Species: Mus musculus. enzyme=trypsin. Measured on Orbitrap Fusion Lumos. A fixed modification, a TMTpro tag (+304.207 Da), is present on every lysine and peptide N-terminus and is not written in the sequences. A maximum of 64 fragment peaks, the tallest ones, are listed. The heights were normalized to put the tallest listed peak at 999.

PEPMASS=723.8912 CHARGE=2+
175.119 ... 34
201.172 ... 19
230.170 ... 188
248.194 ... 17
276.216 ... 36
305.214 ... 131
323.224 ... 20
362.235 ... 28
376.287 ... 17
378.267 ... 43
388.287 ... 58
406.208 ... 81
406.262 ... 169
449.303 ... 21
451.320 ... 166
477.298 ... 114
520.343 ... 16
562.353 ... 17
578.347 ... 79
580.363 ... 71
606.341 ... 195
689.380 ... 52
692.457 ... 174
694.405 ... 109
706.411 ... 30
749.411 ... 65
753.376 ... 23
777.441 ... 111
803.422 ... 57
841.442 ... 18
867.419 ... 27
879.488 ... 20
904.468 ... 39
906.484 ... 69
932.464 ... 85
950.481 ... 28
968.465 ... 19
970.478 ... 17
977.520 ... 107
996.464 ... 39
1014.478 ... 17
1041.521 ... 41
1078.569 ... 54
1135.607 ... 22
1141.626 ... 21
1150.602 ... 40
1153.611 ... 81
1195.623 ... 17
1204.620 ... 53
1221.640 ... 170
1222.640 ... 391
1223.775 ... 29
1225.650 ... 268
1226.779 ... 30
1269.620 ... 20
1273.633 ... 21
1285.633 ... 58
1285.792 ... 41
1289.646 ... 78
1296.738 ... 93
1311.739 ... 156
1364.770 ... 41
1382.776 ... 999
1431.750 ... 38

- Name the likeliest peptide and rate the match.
  TAEM(+15.99)NEK 0.99

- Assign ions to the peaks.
  451.320,y1
580.363,y2
694.405,y3
841.442,y4
970.478,y5
1041.521,y6
406.262,b1
477.298,b2
606.341,b3
753.376,b4
867.419,b5
996.464,b6
562.353,y2-H2O
777.441,y4-CH4SO
906.484,y5-CH4SO
977.520,y6-CH4SO
689.380,b4-CH4SO
803.422,b5-CH4SO
932.464,b6-CH4SO
378.267,a1
449.303,a2
578.347,a3
968.465,a6
305.214,tag ion

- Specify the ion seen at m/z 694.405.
  m/z 694.405 is due to y3, that is, the last 3 residues (NEK), charge 1+.